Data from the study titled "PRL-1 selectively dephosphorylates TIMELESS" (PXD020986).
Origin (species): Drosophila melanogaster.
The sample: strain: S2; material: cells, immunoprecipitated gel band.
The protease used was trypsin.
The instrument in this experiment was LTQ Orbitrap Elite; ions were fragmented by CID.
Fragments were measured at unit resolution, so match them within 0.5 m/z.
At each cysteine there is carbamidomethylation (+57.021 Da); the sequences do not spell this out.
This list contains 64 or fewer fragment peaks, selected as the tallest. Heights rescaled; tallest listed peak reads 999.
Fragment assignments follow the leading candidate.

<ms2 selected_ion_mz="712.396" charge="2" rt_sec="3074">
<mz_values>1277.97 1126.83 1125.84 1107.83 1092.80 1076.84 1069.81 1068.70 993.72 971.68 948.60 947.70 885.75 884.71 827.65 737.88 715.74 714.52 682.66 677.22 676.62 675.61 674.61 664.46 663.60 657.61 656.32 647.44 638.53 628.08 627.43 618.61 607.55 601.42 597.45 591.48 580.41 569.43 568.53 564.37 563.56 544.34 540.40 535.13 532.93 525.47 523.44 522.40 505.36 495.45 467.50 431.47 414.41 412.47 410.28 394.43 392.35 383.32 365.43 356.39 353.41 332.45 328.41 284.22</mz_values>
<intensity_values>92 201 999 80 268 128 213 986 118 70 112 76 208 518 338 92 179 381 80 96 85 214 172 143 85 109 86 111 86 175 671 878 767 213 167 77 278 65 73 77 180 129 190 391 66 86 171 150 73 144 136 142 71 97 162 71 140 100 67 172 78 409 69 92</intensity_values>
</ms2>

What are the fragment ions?
332.45 y3 +GQK; 431.47 y4 +V; 544.34 y5 +L; 601.42 y6 +G; 714.52 y7 +P[Oxidation]; 827.65 y8 +L; 884.71 y9 +G; 971.68 y10 +S; 1068.70 y11 +P; 535.13 y11^2; 1125.84 y12 +G; 563.56 y12^2; 627.43 y13^2 +Q; 356.39 b4; 540.40 b6 +PS; 597.45 b7 +G; 993.72 b11; 1092.80 b12 +V; 1277.97 b14 +GQ; 1107.83 y12-H2O; 618.61 y13-H2O^2; 522.40 b6-H2O; 523.44 b6-NH3; 580.41 b7-NH3; 328.41 a4; 885.75 y9+i; 1069.81 y11+i; 1126.83 y12+i

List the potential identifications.
GLQGPSGLP[Oxidation]GLVGQK
Reliability: 90%

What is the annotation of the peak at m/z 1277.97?
The annotation at m/z 1277.97 is b14, which stands for the first 14 residues (GLQGPSGLPGLVGQ), charge 1+.